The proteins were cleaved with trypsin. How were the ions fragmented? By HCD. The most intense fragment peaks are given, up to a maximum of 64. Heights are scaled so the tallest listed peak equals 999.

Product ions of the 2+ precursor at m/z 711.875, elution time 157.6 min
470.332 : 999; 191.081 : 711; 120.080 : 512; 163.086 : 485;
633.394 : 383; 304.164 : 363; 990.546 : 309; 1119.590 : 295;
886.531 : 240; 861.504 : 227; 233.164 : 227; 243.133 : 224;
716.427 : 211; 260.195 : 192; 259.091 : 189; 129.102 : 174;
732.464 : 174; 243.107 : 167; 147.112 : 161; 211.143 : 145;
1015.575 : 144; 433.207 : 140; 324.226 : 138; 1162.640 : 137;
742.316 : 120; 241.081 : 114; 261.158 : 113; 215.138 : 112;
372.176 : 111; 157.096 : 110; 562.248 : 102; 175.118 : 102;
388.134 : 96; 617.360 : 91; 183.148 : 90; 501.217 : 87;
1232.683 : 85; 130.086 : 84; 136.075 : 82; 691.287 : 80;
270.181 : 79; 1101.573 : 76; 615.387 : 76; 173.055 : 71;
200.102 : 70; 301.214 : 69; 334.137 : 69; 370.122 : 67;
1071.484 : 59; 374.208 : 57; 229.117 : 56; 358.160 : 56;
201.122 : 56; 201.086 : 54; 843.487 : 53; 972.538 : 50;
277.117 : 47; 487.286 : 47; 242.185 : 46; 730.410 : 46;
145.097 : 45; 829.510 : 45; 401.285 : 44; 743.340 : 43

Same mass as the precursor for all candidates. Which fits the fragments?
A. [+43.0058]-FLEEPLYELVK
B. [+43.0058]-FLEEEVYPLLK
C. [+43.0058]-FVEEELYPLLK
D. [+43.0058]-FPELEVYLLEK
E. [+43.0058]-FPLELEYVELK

Answer: B, [+43.0058]-FLEEEVYPLLK. Ion types: b and y; matched: 9 for A, 14 for B, 6 for C, 3 for D and 4 for E.

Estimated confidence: 0.99
Fragment matches: {"120.080": "imm. F", "129.102": "y(1)-18", "130.086": "y(1)-17", "136.075": "imm. Y", "147.112": "y(1)", "163.086": "a(1)", "183.148": "int. PL-28", "191.081": "b(1)", "201.122": "int. EV-28", "211.143": "int. PL", "215.138": "int. LE-28", "229.117": "int. EV", "241.081": "int. EE-18", "242.185": "y(2)-18", "243.133": "int. LE", "259.091": "int. EE", "260.195": "y(2)", "304.164": "b(2)", "324.226": "int. PLL", "358.160": "int. EEV", "370.122": "int. EEE-18", "372.176": "int. LEE", "374.208": "int. YPL", "388.134": "int. EEE", "433.207": "b(3)", "470.332": "y(4)", "487.286": "int. YPLL", "501.217": "int. LEEE", "562.248": "b(4)", "633.394": "y(5)", "691.287": "b(5)", "732.464": "y(6)", "843.487": "y(7)-18", "861.504": "y(7)", "972.538": "y(8)-18", "990.546": "y(8)", "1101.573": "y(9)-18", "1119.590": "y(9)", "1232.683": "y(10)"}